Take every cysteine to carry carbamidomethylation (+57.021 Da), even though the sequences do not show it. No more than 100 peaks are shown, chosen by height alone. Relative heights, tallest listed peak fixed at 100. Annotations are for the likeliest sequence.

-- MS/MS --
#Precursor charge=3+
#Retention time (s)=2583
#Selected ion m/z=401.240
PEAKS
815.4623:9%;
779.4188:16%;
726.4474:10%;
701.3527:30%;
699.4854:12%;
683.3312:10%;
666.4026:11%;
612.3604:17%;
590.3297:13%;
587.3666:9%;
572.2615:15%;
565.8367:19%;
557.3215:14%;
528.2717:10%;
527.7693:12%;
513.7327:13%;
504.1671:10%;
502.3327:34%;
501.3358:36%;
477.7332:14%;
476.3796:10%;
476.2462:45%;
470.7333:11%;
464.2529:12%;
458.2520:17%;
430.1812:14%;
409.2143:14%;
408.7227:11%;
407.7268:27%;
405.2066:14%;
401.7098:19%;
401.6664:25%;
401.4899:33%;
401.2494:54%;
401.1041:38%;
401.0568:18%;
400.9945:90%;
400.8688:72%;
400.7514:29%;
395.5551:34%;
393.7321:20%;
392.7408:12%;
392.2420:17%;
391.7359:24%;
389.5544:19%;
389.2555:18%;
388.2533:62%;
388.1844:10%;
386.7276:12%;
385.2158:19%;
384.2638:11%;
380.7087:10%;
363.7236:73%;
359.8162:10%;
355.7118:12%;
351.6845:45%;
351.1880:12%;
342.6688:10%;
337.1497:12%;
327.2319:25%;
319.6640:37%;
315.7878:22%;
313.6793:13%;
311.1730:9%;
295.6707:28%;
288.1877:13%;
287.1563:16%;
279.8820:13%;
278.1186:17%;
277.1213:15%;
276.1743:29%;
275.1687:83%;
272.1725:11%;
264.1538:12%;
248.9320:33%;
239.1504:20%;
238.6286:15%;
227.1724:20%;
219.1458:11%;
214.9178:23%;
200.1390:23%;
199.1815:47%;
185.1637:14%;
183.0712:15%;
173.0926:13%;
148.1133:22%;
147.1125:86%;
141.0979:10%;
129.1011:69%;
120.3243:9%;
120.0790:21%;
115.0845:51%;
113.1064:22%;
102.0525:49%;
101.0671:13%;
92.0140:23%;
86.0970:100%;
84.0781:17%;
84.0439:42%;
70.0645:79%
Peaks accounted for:
147.11 y1
275.17 y3
388.25 y4
501.34 y5
726.45 y7
363.72 y7++
565.84 y10++
200.14 b2
476.25 b4
238.63 b4++
287.16 b5++
701.35 b6
351.19 b6++
407.73 b7++
129.10 y1-H2O
101.07 y2-NH3++
612.36 y6-NH3
557.32 y10-NH3++
342.67 b6-NH3++
395.56 p-NH3+++
70.06 immonium P
84.04 immonium E-H2O
86.10 immonium L/I
120.08 immonium F
276.17 y3 13C
389.26 y4 13C
Best hit: AKFEPQLLGAK
How sure: probable
Mods: none; Formula: C56H92N14O15; Share of listed intensity explained: 39%; Cleavages seen: 8 of 10; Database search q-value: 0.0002; From protein: Putative methionine--tRNA ligase (L484_011249, W9RLU8); Location: 144-154; Order not fixed by the main ion series: F3-E4, G9-A10

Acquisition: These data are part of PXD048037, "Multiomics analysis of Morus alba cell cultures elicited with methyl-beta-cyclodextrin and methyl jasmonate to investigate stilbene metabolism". Origin (species): Morus alba. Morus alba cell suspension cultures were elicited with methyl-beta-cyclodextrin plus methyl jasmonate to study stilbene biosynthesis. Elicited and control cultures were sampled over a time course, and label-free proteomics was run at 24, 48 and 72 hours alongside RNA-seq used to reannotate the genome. The sample: material: suspension culture cells; extract: total protein, phenol extraction, tryptic digest; time: 72 h. Proteolysis: trypsin. Instrument = 6550 iFunnel Q-TOF LC/MS; fragmentation = CID.